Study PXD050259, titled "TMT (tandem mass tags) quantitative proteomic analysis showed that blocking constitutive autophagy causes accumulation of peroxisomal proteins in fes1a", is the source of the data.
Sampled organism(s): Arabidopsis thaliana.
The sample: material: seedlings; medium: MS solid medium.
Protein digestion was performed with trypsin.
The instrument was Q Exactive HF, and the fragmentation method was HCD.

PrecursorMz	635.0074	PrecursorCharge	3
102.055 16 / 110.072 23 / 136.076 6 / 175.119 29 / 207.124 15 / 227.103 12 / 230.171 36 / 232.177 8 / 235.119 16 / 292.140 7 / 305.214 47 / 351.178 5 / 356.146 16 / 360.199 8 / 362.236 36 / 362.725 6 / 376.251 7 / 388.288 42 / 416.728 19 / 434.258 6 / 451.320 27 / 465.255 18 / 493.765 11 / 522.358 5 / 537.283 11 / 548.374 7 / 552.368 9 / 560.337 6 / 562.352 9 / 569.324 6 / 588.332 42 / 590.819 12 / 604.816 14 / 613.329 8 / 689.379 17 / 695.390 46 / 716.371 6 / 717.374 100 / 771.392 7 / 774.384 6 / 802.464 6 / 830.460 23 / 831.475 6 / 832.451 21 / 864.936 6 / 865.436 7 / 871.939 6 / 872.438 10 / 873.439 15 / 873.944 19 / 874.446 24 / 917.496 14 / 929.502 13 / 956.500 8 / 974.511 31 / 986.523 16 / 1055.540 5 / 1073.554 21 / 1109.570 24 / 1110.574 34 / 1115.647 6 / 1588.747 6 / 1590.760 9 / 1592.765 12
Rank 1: [+304.2071]-GPEEISGPHK[+304.2071]ED
Probability: 99%
Formula: C70[13C]14H133N17[15N]4O28
Calculated monoisotopic mass: 1901.9980 Da
Mass error: +1.2 ppm
Share of listed intensity explained: 60%
Bond coverage: 8 of 11
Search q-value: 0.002
Observed mass: 1902.000 Da
Cleavage: one end was not made by the enzyme
Order not shown by the fragments: P2-E3, K10-D12
Peak labels: y3 = 695.390; y4 = 832.451; y4 2+ = 416.728; y5 = 929.502; y5 2+ = 465.255; y6 = 986.523; y6 2+ = 493.765; y7 = 1073.554; y7 2+ = 537.283; y11 2+ = 771.392; b1 = 362.236; b3 = 588.332; b4 = 717.374; b5 = 830.460; b6 = 917.496; b7 = 974.511; b9 2+ = 604.816; y7-H2O = 1055.540; b7-H2O = 956.500; a3 = 560.337; a4 = 689.379; a5 = 802.464; internal-PH-CO = 207.124; internal-PE = 227.103; internal-PH = 235.119; internal-GPH = 292.140; internal-PEE = 356.146; internal-K[+304.2071]E = 562.352; immonium E = 102.055; immonium H = 110.072; whole tag = 305.214